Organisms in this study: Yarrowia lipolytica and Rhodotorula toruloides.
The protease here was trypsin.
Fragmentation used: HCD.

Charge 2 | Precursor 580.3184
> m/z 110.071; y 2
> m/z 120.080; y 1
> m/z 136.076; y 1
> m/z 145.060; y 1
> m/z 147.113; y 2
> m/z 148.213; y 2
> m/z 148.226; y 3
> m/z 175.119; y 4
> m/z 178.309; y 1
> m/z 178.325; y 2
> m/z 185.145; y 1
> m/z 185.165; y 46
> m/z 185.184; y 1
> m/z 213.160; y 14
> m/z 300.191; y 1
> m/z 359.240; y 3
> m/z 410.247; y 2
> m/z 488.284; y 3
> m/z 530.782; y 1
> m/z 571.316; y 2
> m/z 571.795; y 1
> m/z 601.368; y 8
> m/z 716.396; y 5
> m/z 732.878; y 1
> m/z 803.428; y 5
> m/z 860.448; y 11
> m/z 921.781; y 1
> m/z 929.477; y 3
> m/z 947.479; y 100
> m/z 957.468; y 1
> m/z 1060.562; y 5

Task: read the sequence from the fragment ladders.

Neutral precursor mass: 1158.622 Da, from m/z 580.3184 at charge 2+.

The y series goes from the C-terminus, and its starting value is water plus a proton (19.018):
y1 175.119: +156.101 = R
y3 359.240: +184.121 = a mass that would fit A + L/I
y4 488.284: +129.044 = E
y5 601.368: +113.084 = L/I
y6 716.396: +115.028 = D
y7 803.428: +87.032 = S
y8 860.448: +57.020 = G
y9 947.479: +87.031 = S
y10 1060.562: +113.083 = L/I
End of the y ladder to MH+: 99.07 = V

With a proton (1.007) as the starting point, the b ladder from the N-terminus reads:
b2 213.160: +212.153 = a mass that would fit L/I + V
b3 300.191: +87.031 = S

That gives VLSGSDLE(184.121 Da)R; these steps do not settle the rest. L stands for leucine or isoleucine, which have the same mass.

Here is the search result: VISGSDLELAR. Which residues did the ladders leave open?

Gap 184.121 -> LA (184.121)
Total: 1158.624 Da calculated, 1158.622 Da from the precursor.

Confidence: 0.99
Interpreted peaks:
- y1, 175.119
- y3, 359.240
- y4, 488.284
- y5, 601.368
- y6, 716.396
- y7, 803.428
- y8, 860.448
- y9, 947.479
- y10, 1060.562
- y10++, 530.782
- b2, 213.160
- b3, 300.191
- y9-H2O, 929.477
- a2, 185.165
- p-H2O++, 571.316
- int(SG), 145.060